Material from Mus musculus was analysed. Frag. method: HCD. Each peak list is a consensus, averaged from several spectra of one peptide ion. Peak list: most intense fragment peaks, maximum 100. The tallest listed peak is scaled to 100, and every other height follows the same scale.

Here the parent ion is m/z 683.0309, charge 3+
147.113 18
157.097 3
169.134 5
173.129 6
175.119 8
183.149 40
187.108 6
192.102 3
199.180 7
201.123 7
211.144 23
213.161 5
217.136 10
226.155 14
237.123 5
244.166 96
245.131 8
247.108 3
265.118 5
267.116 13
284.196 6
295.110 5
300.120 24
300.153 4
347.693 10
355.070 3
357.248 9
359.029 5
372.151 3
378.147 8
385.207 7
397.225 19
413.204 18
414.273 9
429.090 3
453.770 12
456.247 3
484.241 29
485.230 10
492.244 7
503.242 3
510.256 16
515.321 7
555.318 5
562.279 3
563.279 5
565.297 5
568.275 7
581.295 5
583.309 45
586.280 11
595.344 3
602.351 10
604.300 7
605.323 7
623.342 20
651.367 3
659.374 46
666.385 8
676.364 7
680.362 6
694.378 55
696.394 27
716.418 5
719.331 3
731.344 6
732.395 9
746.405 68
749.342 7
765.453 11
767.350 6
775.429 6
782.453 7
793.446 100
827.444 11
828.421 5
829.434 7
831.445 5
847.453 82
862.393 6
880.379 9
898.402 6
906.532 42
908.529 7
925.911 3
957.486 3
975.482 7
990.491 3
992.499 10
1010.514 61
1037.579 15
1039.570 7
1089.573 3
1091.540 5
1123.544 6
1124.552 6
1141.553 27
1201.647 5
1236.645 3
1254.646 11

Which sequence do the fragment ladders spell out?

The neutral mass of the precursor (m/z 683.0309, 3+) is 2046.071 Da.

y ladder (C-terminus first), start = water + proton (19.018):
y1 147.113: +128.095 = K
y2 244.166: +97.053 = P
y3 357.248: +113.082 = L/I
y4 414.273: +57.025 = G
y5 515.321: +101.048 = T
y6 602.351: +87.030 = S
y7 659.374: +57.023 = G
y8 746.405: +87.031 = S
y9 847.453: +101.048 = T
y10 1010.514: +163.061 = Y
y11 1141.553: +131.039 = M
y12 1254.646: +113.093 = L/I
How far from the last y ion to MH+? 792.43 = an unread stretch

b ladder, read from the N-terminal end, beginning with a proton (1.007):
b2 211.144: +210.137 = tentatively L/I + P, order unknown
b(n) 510.256: +299.112 = an unread stretch
b(n) 623.342: +113.086 = L/I
b(n) 694.378: +71.036 = A
b(n) 793.446: +99.068 = V
b(n) 906.532: +113.086 = L/I
b(n) 1037.579: +131.047 = M

The steps fix <210.137><299.112>LAVLMYTSGSTGLPK, where a mass stands for residues that they leave open. Any L could be I.

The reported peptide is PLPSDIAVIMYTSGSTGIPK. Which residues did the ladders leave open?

PL accounts for the 210.137 gap (calc. 210.137).
PSD accounts for the 299.112 gap (calc. 299.112).
Whole peptide: calculated 2046.071 Da, measured 2046.071.

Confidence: near certain, 99%
Identified fragments: 147.113 [y1]; 183.149 [a2]; 211.144 [b2]; 213.161 [int VI]; 217.136 [int IM-CO]; 226.155 [y2-H2O]; 237.123 [int YT-CO]; 244.166 [y2]; 245.131 [int IM]; 247.108 [int YT-H2O]; 265.118 [int YT]; 267.116 [int MY-CO]; 284.196 [int IAV]; 295.110 [int MY]; 300.120 [int PSD]; 300.153 [int DIA]; 357.248 [y3]; 413.204 [int LPSD]; 414.273 [y4]; 484.241 [int PSDIA]; 492.244 [b5-H2O]; 510.256 [b5]; 515.321 [y5]; 562.279 [y11-H2O²⁺]; 583.309 [int PSDIAV]; 595.344 [a6]; 602.351 [y6]; 605.323 [b6-H2O]; 623.342 [b6]; 659.374 [y7]; 666.385 [a7]; 676.364 [b7-H2O]; 694.378 [b7]; 746.405 [y8]; 765.453 [a8]; 775.429 [b8-H2O]; 793.446 [b8]; 829.434 [y9-H2O]; 847.453 [y9]; 906.532 [b9]; 992.499 [y10-H2O]; 1010.514 [y10]; 1037.579 [b10]; 1123.544 [y11-H2O]; 1124.552 [y11-H2O M+1]; 1141.553 [y11]; 1236.645 [y12-H2O]; 1254.646 [y12]